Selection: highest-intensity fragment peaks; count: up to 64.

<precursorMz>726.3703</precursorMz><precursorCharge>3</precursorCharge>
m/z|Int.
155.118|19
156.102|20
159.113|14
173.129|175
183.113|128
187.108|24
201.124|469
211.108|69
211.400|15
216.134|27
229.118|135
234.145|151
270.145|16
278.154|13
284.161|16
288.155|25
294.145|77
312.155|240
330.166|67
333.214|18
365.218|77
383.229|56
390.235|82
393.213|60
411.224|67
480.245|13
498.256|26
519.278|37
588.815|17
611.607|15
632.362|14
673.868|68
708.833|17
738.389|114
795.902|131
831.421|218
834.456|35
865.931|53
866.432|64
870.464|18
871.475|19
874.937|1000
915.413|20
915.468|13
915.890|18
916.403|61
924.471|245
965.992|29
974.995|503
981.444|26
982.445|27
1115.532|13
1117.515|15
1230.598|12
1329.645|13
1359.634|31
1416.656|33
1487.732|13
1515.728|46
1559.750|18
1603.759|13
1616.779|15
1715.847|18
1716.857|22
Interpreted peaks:
| m/z | ion |
|---|---|
| 234.145 | y2 |
| 333.214 | y3 |
| 390.235 | y4 |
| 519.278 | y5 |
| 632.362 | y6 |
| 834.456 | y8 |
| 588.815 | y11^2 |
| 673.868 | y13^2 |
| 738.389 | y14^2 |
| 795.902 | y15^2 |
| 831.421 | y16^2 |
| 874.937 | y17^2 |
| 924.471 | y18^2 |
| 974.995 | y19^2 |
| 229.118 | b2 |
| 330.166 | b3 |
| 216.134 | y2-18 |
| 187.108 | y4-17^2 |
| 865.931 | y17-18^2 |
| 866.432 | y17-17^2 |
| 915.468 | y18-18^2 |
| 965.992 | y19-18^2 |
| 211.108 | b2-18 |
| 312.155 | b3-18 |
| 411.224 | b4-18 |
| 498.256 | b5-18 |
| 201.124 | a2 |
| 270.145 | int. TVS-18 |
| 288.155 | int. TVS |
Putative peptide: EVTVSADEGIRADTTLEGVSK (99%)
Calculated monoisotopic mass: 2176.0859 Da | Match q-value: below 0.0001 | Source protein: Acetyl-CoA C-acyltransferase (H16_A1528, Q0KBG1) | Protein positions: 211-231

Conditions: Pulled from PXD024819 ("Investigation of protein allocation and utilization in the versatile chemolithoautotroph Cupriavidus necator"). The sample under study is from Cupriavidus necator H16. Recorded for this sample: strain: H16 (DSM 428); genome: GCA_000009285.2; material: whole cells; setting: chemostat steady state; medium: minimal medium, ammonium limitation (fructose carbon source); dilution rate: 0.20 per hour. The protein sample was treated with trypsin for digestion. Acquired on Q Exactive HF with HCD.